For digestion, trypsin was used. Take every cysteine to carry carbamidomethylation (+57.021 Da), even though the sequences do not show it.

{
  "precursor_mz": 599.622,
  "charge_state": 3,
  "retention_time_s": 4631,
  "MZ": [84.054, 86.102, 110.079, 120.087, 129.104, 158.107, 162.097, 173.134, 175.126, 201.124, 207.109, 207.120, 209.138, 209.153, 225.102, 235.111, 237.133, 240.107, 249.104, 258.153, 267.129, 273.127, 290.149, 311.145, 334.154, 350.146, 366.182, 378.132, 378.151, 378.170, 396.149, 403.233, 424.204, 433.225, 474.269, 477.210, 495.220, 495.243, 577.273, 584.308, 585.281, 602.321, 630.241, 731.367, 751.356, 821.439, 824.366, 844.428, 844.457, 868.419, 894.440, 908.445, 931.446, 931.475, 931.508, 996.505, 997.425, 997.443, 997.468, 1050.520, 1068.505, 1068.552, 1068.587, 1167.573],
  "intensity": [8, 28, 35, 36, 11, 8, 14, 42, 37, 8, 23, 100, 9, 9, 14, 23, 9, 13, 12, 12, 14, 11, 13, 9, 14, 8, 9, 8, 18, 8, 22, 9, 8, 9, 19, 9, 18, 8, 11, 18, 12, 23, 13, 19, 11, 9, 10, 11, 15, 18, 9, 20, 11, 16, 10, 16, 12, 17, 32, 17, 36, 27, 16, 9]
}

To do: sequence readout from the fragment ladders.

With a charge of 3+, the precursor at m/z 599.622 amounts to 1795.844 Da as a neutral molecule.

y fragments, read from the C-terminus, starting with one water and one proton (19.018):
y1 175.126: +156.108 = R
y2 290.149: +115.023 = D
y3 403.233: +113.084 = L/I
y4 474.269: +71.036 = A
y5 602.321: +128.052 = Q
y6 731.367: +129.046 = E
y7 844.457: +113.090 = L/I
y8 931.475: +87.018 = S
y9 1068.552: +137.077 = H
From the final y ion to the full peptide (MH+): 728.30 = a stretch of undetermined residues

Series: b; read from: N-terminus; start: a proton (1.007):
b2 235.111: +234.104 = a gap (could be A + Y, or F + S, or H + P, in either order)
b ion 630.241: +395.130 = a stretch of undetermined residues

Given the precursor mass, the b ion at 630.241 and the y ion at 1068.552 break bonds that are 99.07 apart: V

Putting the steps together: [gap 234.104][gap 395.130]VHSLEQALDR. This is not a full sequence. L stands for leucine or isoleucine, which have the same mass.

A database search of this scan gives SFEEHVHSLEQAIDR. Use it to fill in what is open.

Gap 234.104 -> SF (234.100)
Gap 395.130 -> EEH (395.144)
Its calculated mass is 1795.849 Da, and the precursor gives 1795.844.

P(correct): 0.99
Explained peaks: 175.126 = y1 | 290.149 = y2 | 403.233 = y3 | 474.269 = y4 | 602.321 = y5 | 731.367 = y6 | 366.182 = y6^2 | 844.457 = y7 | 931.475 = y8 | 1068.552 = y9 | 1167.573 = y10 | 584.308 = y10^2 | 235.111 = b2 | 630.241 = b5 | 477.210 = b8^2 | 273.127 = y2-17 | 585.281 = y5-17 | 1050.520 = y9-18 | 207.109 = a2 | 396.149 = int(EEH) | 495.220 = int(EEHV)